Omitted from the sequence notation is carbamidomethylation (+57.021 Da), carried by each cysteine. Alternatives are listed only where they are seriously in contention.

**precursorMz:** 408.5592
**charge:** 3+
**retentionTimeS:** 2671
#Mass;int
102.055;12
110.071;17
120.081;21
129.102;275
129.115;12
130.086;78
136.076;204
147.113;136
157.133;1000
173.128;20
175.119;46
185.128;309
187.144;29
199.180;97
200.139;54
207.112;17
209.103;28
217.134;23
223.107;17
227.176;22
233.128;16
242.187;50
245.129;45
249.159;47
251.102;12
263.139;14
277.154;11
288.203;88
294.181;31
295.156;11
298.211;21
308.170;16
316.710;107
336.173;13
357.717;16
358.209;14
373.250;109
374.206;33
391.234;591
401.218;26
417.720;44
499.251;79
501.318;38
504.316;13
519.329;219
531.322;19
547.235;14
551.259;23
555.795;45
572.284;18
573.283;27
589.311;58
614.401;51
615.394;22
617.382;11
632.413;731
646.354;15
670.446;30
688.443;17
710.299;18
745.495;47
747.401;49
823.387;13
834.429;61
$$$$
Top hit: ILYSTDKDLR
Confidence in the match: good, 90%
Next best: nothing close
Modifications: none
Molecular formula: C54H90N14O18
Mass error: +0.0 ppm
Share of listed intensity explained: 15%
Observed mass: 1222.656 Da
Fragment annotation:
175.119  y1
288.203  y2
531.322  y4
646.354  y5
747.401  y6
374.206  y6²⁺
834.429  y7
417.720  y7²⁺
499.251  y8²⁺
555.795  y9²⁺
227.176  b2
199.180  a2
129.115  imm R
136.076  imm Y
Another precursor seems to contribute: AIIKPFK (2+), giving y1 147.113, b2 185.128, y2 294.181, b3 298.211, y3 391.234, y4 519.329, y5 632.413, y6 745.495

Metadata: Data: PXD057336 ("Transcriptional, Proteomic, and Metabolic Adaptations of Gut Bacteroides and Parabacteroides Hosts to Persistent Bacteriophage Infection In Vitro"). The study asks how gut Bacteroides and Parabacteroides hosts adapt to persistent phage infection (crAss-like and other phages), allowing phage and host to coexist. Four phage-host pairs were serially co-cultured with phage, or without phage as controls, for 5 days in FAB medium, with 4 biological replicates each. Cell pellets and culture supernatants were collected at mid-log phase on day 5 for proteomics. Protease for the digest: trypsin. The measurements used Orbitrap Exploris 480 as the mass spectrometer and HCD for fragmentation.